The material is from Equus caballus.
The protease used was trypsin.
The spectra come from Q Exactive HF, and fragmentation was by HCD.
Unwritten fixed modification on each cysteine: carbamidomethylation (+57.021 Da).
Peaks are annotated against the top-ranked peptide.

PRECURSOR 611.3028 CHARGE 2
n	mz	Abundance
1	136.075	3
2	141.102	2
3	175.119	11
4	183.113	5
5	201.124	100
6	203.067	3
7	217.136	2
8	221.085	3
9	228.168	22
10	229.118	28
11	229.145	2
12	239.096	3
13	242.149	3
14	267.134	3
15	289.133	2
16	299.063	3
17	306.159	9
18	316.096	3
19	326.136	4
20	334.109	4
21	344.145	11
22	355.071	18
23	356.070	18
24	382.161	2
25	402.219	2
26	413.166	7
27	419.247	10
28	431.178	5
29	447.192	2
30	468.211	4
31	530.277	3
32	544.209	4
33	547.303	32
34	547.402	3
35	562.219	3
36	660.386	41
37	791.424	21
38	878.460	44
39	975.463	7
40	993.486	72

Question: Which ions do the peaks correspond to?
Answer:
y1 175.12
a2 201.12
internal-DS 203.07
b2 229.12
internal-IQ 242.15
y2-NH3 289.13
y2 306.16
internal-DSM-H2O 316.10
b3-H2O 326.14
internal-DSM 334.11
b3 344.15
y3-NH3 402.22
b4-H2O 413.17
y3 419.25
b4 431.18
internal-LDSM 447.19
y4-NH3 530.28
b5-H2O 544.21
y4 547.30
b5 562.22
y5 660.39
y6 791.42
y7 878.46
y8 993.49

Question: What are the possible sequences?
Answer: DLDSMIQLMR
Conf.: 99%